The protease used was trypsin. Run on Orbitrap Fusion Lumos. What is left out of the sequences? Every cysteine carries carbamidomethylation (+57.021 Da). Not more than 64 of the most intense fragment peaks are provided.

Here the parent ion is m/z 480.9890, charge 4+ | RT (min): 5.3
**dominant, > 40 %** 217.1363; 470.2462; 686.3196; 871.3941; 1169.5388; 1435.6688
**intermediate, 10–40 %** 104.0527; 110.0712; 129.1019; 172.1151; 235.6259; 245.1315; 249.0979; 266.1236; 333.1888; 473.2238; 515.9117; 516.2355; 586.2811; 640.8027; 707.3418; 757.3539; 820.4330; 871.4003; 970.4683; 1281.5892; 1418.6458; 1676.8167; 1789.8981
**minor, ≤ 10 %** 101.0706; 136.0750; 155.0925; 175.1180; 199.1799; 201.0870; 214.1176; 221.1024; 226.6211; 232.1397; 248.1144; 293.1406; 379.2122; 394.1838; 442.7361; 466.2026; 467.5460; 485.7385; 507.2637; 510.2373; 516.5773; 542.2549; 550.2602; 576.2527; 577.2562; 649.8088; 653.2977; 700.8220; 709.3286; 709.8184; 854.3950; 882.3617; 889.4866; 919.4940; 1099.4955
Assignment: MLLQHQAEVNATDHTGR
Match probability: 99%
Alternative assignments: n/a
Modifications: none | Chemical formula: C79H129N27O27S | Cleavages seen: 14 of 16 | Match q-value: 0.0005 | Residues the ladder does not order: L3-Q4, Q6-A7
Ion assignments: Q immonium at 101.0706, M immonium at 104.0527, H immonium at 110.0712, y1 at 175.1180, int AE at 201.0870, int VN at 214.1176, a2 at 217.1363, y4-H2O++ at 226.6211, y2 at 232.1397, y4++ at 235.6259, b2 at 245.1315, int QH at 266.1236, y5++ at 293.1406, y3 at 333.1888, int QHQ at 394.1838, int HQAE at 466.2026, y4 at 470.2462, y9++ at 485.7385, int LQHQ at 507.2637, y10++ at 550.2602, y11-NH3++ at 577.2562, y12-H2O++ at 640.8027, y12++ at 649.8088, y6 at 686.3196, y13-H2O++ at 709.3286, y13-NH3++ at 709.8184, y7 at 757.3539, y8 at 871.4003, y9 at 970.4683, y10 at 1099.4955, y12-NH3 at 1281.5892, y13-NH3 at 1418.6458, y13 at 1435.6688, y15 at 1676.8167, y16 at 1789.8981